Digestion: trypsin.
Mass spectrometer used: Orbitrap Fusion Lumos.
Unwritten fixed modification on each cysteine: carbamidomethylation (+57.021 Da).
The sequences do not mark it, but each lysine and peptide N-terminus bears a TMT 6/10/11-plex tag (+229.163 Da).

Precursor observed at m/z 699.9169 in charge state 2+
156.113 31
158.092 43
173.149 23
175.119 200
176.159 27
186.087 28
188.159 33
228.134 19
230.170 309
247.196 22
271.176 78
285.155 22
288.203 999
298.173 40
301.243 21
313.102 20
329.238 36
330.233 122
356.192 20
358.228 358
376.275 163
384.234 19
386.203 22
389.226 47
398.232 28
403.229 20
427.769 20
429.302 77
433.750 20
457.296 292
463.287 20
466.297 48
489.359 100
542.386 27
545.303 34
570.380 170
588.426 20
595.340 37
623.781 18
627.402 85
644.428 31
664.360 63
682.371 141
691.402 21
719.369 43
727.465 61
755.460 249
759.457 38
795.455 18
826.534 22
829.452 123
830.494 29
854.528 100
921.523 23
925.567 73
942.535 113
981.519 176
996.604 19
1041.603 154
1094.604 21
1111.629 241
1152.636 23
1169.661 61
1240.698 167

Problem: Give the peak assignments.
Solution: 158.092 (y1-NH3); 175.119 (y1); 186.087 (internal-GQ); 228.134 (internal-QV); 230.170 (intact tag); 271.176 (y2-NH3); 285.155 (internal-GQV); 288.203 (y2); 330.233 (a1); 356.192 (internal-GQVA); 358.228 (b1); 386.203 (y3-NH3); 403.229 (y3); 429.302 (a2); 457.296 (b2); 542.386 (a3); 545.303 (y5); 570.380 (b3); 627.402 (b4); 691.402 (prec-NH3^2); 727.465 (a5); 755.460 (b5); 826.534 (a6); 829.452 (y8); 854.528 (b6); 925.567 (b7); 942.535 (y9); 996.604 (b8); 1041.603 (y10); 1094.604 (b9-NH3); 1111.629 (b9)

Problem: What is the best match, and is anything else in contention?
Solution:
#1 QVIGQVAADLR (0.99)

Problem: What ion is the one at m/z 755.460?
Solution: m/z 755.460 is due to b5, that is, the first 5 residues (QVIGQ), charge 1+.

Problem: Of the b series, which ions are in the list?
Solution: b1, b2, b3, b4, b5, b6, b7, b8 and b9.

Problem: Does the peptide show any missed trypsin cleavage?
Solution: No missed cleavages.